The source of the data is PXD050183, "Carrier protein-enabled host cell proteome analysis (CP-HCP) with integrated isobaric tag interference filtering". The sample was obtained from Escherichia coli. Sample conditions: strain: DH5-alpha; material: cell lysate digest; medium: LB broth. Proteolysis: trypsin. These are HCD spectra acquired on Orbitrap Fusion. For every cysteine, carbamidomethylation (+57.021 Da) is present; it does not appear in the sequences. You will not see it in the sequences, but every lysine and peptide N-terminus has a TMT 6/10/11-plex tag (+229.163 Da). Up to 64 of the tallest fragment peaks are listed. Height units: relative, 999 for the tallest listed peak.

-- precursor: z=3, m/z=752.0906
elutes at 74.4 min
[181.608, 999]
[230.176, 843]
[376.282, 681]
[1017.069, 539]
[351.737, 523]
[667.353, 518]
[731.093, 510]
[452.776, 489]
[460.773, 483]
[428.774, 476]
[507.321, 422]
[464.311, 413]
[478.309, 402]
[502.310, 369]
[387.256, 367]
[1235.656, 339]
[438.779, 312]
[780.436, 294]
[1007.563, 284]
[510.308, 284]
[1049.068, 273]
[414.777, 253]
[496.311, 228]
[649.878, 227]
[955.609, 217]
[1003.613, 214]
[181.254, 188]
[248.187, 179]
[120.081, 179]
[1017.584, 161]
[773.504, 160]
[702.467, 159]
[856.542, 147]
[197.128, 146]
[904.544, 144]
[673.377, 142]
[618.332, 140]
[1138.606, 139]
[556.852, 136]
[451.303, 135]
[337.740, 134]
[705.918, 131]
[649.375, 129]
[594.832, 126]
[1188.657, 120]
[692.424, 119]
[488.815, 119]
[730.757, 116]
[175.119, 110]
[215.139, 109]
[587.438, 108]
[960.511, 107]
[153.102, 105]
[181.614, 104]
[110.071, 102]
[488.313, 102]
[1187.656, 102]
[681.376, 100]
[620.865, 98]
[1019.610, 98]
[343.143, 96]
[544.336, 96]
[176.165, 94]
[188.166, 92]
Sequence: KDAMVPM(ox)GGLLCMK
Match confidence: 50%
Other contenders: KDAM(ox)VPMGGLLCMK (50%)
From protein: Tryptophanase (tnaA, Q8XB34)
Position in protein: 270-283
Taxon: Escherichia coli
Peak labels for the first candidate:
[181.608, 999] "none"
[230.176, 843] "none"
[376.282, 681] "y1"
[1017.069, 539] "none"
[351.737, 523] "b2²⁺"
[667.353, 518] "y3"
[731.093, 510] "none"
[452.776, 489] "b4²⁺"
[460.773, 483] "none"
[428.774, 476] "none"
[507.321, 422] "y2"
[464.311, 413] "none"
[478.309, 402] "none"
[502.310, 369] "b5²⁺"
[387.256, 367] "b3²⁺"
[1235.656, 339] "none"
[438.779, 312] "none"
[780.436, 294] "y4"
[1007.563, 284] "y7"
[510.308, 284] "none"
[1049.068, 273] "none"
[414.777, 253] "none"
[496.311, 228] "none"
[649.878, 227] "none"
[955.609, 217] "none"
[1003.613, 214] "b5"
[181.254, 188] "none"
[248.187, 179] "none"
[120.081, 179] "none"
[1017.584, 161] "none"
[773.504, 160] "b3"
[702.467, 159] "b2"
[856.542, 147] "none"
[197.128, 146] "none"
[904.544, 144] "b4"
[673.377, 142] "none"
[618.332, 140] "none"
[1138.606, 139] "none"
[556.852, 136] "none"
[451.303, 135] "none"
[337.740, 134] "none"
[705.918, 131] "none"
[649.375, 129] "none"
[594.832, 126] "none"
[1188.657, 120] "y9-CH4SO iso1"
[692.424, 119] "none"
[488.815, 119] "none"
[730.757, 116] "p-CH4SO³⁺"
[175.119, 110] "none"
[215.139, 109] "none"
[587.438, 108] "b1"
[960.511, 107] "none"
[153.102, 105] "none"
[181.614, 104] "none"
[110.071, 102] "none"
[488.313, 102] "none"
[1187.656, 102] "y9-CH4SO"
[681.376, 100] "b9²⁺"
[620.865, 98] "none"
[1019.610, 98] "none"
[343.143, 96] "none"
[544.336, 96] "none"
[176.165, 94] "none"
[188.166, 92] "none"